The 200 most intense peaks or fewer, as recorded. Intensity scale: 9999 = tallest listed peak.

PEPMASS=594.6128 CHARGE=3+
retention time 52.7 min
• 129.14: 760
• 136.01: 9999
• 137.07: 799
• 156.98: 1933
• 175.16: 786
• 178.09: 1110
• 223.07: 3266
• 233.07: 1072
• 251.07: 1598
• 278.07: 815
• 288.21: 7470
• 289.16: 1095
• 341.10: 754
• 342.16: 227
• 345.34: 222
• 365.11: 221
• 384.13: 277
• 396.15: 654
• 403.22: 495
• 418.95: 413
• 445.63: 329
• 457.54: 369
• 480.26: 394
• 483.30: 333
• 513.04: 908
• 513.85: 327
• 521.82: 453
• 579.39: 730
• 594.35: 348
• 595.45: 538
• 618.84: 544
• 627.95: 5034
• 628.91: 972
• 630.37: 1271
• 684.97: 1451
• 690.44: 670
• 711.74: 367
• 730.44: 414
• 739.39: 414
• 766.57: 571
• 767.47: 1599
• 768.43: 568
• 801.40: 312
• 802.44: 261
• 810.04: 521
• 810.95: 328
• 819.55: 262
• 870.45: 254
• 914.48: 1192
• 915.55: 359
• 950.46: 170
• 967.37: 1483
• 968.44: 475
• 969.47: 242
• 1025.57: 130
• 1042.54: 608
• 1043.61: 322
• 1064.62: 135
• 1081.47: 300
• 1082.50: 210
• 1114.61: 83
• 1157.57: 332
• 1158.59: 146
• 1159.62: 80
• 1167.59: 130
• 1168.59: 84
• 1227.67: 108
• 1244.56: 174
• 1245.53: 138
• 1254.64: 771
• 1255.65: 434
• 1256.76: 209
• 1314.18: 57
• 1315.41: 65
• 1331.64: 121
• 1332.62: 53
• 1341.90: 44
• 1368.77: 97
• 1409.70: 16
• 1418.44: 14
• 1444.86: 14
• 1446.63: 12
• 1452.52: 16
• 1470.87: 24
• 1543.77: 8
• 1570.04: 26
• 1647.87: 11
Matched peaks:
* 136.01 = imm. Y
* 156.98 = y1-H2O
* 175.16 = y1
* 223.07 = a2
* 233.07 = b2-H2O
* 251.07 = b2
* 288.21 = y2
* 384.13 = y6^2+
* 396.15 = b3-H2O
* 403.22 = y3
* 513.04 = y8-H2O^2+
* 521.82 = y8^2+
* 579.39 = y9^2+
* 618.84 = y10-H2O^2+
* 627.95 = y10^2+
* 630.37 = y5
* 684.97 = y11^2+
* 690.44 = b11^2+
* 766.57 = y12^2+
* 767.47 = y6
* 768.43 = y6 13C
* 810.04 = y13^2+
* 914.48 = y7
* 915.55 = y7 13C
* 1042.54 = y8
* 1043.61 = y8 13C
* 1157.57 = y9
* 1158.59 = y9 13C
* 1254.64 = y10
* 1255.65 = y10 13C
* 1368.77 = y11
Best candidate: YSYNPDQFHNIDIR, probability 99%
PTMs: none | Precursor error: -0.2 ppm | Share of listed intensity explained: 73% | Bonds covered: 12 of 13 | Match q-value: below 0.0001 | Protein: E3 ubiquitin-protein ligase HECW1 (Hecw1, Q8K4P8) | Residues: 41-54 | Organism: Mus musculus | Residues the ladder does not order: N10-I11

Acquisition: Sample: Mus musculus. Sample conditions: strain: Swiss; material: brain synaptic membrane fraction; time: postnatal day 15. The peptides result from digestion with trypsin. Fragmentation: HCD; instrument: Orbitrap Fusion. Low-resolution MS/MS; allow 0.5 m/z on fragment masses.